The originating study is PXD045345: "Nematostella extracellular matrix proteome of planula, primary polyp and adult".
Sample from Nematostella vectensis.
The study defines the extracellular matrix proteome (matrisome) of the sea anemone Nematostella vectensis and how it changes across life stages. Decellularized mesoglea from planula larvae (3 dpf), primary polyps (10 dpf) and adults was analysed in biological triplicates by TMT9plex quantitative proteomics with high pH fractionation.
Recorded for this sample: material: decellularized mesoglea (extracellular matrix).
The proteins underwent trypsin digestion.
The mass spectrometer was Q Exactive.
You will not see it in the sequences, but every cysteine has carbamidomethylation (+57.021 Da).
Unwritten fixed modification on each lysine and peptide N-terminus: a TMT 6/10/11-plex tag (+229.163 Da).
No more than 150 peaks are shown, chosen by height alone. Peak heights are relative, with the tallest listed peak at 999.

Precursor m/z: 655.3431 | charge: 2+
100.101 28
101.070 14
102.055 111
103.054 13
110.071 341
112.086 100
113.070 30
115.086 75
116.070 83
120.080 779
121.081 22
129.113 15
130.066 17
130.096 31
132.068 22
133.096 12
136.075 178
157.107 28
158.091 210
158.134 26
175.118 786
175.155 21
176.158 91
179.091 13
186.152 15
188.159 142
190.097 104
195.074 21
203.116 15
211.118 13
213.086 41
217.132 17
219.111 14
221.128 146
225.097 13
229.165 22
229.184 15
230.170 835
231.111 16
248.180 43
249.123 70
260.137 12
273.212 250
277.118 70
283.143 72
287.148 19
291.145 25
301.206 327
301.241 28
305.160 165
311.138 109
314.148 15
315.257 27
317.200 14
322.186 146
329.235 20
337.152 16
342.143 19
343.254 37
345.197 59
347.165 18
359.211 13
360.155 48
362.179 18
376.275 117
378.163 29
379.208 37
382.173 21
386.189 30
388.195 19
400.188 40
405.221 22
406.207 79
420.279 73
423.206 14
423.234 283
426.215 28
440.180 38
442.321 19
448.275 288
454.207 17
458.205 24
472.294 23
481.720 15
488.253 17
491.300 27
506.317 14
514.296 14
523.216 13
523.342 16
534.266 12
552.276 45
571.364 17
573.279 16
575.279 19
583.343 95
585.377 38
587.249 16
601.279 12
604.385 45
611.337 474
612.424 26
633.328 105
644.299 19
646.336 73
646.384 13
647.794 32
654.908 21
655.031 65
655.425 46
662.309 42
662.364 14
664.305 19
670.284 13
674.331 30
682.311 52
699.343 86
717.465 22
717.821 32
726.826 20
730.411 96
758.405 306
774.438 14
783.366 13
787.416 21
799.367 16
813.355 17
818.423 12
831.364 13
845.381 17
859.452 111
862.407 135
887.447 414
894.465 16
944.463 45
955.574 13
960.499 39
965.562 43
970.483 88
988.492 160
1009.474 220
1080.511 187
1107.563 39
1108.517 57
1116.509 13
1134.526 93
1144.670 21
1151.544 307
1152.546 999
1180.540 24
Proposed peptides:
* AFYFETFR - very strong
Modifications: only the fixed ones
Error: +0.8 ppm
Share of listed intensity explained: 62%
Cleavages seen: 7 of 7
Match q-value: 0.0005
From protein: Uncharacterized protein (NEMVEDRAFT_v1g245497, A7SIK0)
Residues: 720-727
Organism: Nematostella vectensis
Residues whose order the peaks leave open: none
Annotated peaks:
102.055	E immonium
112.086	R-NH3 immonium
120.080	F immonium
129.113	R immonium
136.075	Y immonium
157.107	y1-H2O
158.091	y1-NH3
175.118	y1
221.128	int(TF-CO)
230.170	whole tag
231.111	int(TF-H2O)
249.123	int(TF)
273.212	a1
277.118	int(FE)
283.143	int(FY-CO)
301.206	b1
305.160	y2-NH3
311.138	int(FY)
322.186	y2
360.155	int(FET-H2O)
378.163	int(FET)
405.221	y3-H2O
406.207	y3-NH3
420.279	a2
423.234	y3
440.180	int(YFE)
448.275	b2
458.205	int(FYF)
534.266	y4-H2O
552.276	y4
583.343	a3
587.249	int(FYFE)
611.337	b3
646.336	parent-H2O++
682.311	y5-NH3
699.343	y5
730.411	a4
758.405	b4
845.381	y6-NH3
859.452	a5
862.407	y6
887.447	b5
960.499	a6
970.483	b6-H2O
988.492	b6
1009.474	y7